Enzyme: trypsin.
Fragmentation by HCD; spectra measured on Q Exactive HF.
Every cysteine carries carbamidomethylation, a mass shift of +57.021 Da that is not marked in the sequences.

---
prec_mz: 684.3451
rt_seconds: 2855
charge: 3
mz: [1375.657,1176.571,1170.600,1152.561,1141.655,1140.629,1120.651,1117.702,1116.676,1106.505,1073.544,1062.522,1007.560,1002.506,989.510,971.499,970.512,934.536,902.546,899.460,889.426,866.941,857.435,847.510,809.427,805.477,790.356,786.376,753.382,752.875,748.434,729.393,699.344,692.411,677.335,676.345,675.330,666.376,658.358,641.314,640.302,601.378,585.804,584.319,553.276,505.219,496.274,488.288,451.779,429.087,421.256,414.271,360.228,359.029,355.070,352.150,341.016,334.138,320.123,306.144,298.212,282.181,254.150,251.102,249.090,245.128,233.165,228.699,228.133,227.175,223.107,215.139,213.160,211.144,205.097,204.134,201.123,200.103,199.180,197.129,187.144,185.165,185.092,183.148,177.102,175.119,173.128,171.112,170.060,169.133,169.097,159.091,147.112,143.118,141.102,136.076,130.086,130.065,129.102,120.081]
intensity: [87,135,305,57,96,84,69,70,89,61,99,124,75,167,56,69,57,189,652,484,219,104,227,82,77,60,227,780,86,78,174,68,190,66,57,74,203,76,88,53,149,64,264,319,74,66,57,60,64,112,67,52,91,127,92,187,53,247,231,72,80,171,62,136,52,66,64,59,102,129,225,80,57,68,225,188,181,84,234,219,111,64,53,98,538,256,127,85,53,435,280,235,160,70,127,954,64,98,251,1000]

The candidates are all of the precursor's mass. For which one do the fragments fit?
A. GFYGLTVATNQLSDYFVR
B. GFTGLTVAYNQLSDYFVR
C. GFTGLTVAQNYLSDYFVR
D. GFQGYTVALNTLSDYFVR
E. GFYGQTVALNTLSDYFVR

Option C.

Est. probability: 99%
Assignments:
| m/z | ion |
|---|---|
| 120.081 | Imm-F |
| 136.076 | Imm-Y |
| 175.119 | y1 |
| 177.102 | a2 |
| 205.097 | b2 |
| 306.144 | b3 |
| 421.256 | y3 |
| 584.319 | y4 |
| 658.358 | b7-H2O |
| 699.344 | y5 |
| 729.393 | b8-H2O |
| 786.376 | y6 |
| 899.460 | y7 |
| 971.499 | b10-H2O |
| 989.510 | b10 |
| 1062.522 | y8 |
| 1152.561 | b11 |
| 1176.571 | y9 |
| 1375.657 | y11 |